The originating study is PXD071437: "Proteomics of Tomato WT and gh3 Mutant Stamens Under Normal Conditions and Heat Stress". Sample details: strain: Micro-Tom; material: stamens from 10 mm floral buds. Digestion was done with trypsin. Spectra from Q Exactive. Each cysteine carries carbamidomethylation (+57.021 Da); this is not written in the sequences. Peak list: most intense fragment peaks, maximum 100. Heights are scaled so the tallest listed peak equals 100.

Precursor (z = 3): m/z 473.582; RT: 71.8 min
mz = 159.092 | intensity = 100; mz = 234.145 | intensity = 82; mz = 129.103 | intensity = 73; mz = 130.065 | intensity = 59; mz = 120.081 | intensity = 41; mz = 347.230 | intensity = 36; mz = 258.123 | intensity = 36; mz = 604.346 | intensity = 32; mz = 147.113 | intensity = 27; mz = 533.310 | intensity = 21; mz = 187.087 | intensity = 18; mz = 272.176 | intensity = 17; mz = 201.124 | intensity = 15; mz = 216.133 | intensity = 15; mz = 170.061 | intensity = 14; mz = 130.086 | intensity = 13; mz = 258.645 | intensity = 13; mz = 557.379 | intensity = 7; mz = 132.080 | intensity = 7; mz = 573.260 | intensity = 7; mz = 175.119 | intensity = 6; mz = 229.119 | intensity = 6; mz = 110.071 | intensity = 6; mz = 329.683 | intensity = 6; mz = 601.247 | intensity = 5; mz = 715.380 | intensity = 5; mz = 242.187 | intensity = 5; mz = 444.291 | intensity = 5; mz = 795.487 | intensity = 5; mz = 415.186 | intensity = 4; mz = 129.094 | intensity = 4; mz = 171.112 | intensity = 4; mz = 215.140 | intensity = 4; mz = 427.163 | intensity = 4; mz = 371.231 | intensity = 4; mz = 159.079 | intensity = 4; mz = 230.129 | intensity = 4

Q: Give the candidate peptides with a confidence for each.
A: LKEEWEAWISK
ID confidence: 99%

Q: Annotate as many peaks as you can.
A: 159.092 immonium W, 234.145 y2, 129.103 y1-H2O, 347.230 y3, 258.123 AW internal, 604.346 y5, 147.113 y1, 533.310 y4, 201.124 IS internal, 216.133 y2-H2O, 130.086 y1-NH3, 258.645 y4-NH3++, 715.380 y6-H2O, 242.187 b2, 371.231 b3, 230.129 AW-CO internal